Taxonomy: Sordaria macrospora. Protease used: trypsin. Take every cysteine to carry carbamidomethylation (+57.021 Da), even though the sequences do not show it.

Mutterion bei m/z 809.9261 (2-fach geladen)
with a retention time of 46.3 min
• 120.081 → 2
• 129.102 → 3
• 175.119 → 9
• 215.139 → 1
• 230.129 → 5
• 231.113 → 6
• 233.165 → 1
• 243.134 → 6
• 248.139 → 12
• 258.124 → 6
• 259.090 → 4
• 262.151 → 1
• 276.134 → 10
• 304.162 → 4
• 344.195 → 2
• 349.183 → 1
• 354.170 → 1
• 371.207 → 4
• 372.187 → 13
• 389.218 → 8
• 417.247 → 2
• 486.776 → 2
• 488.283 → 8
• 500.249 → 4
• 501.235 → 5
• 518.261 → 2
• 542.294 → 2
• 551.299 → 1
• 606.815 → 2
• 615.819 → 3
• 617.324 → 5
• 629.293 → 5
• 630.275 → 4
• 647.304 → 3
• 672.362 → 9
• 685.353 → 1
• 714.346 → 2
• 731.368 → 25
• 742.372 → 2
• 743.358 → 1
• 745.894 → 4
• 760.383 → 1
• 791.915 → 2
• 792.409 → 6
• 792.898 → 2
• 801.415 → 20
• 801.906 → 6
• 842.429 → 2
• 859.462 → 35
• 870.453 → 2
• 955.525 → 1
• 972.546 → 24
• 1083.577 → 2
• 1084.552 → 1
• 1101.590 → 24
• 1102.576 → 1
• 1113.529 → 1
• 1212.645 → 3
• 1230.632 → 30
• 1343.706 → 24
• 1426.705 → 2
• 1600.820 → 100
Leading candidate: QFLEEIKNEAIER (99%)
PTMs: none; Chemical formula: C71H115N19O24; Calculated monoisotopic mass: 1617.8362 Da; Precursor error: +0.9 ppm; Share of listed intensity explained: 69%; Organism: Sordaria macrospora; Measured neutral mass: 1617.838 Da
Peak assignments: 120.081 -> imm(F); 175.119 -> y1; 215.139 -> int. LE-CO; 243.134 -> int. LE; 248.139 -> a2; 258.124 -> b2-H2O; 259.090 -> int. EE; 276.134 -> b2; 304.162 -> y2; 371.207 -> b3-H2O; 372.187 -> int. KNE; 389.218 -> b3; 417.247 -> y3; 486.776 -> y8^2; 488.283 -> y4; 500.249 -> b4-H2O; 501.235 -> b4-NH3; 518.261 -> b4; 542.294 -> y9-H2O^2; 551.299 -> y9^2; 606.815 -> y10-H2O^2; 615.819 -> y10^2; 617.324 -> y5; 629.293 -> b5-H2O; 630.275 -> b5-NH3; 647.304 -> b5; 672.362 -> y11^2; 714.346 -> y6-NH3; 731.368 -> y6; 742.372 -> b6-H2O; 743.358 -> b6-NH3; 745.894 -> y12^2; 760.383 -> b6; 801.415 -> parent-NH3^2; 842.429 -> y7-NH3; 859.462 -> y7; 955.525 -> y8-NH3; 972.546 -> y8; 1083.577 -> y9-H2O; 1101.590 -> y9; 1230.632 -> y10; 1343.706 -> y11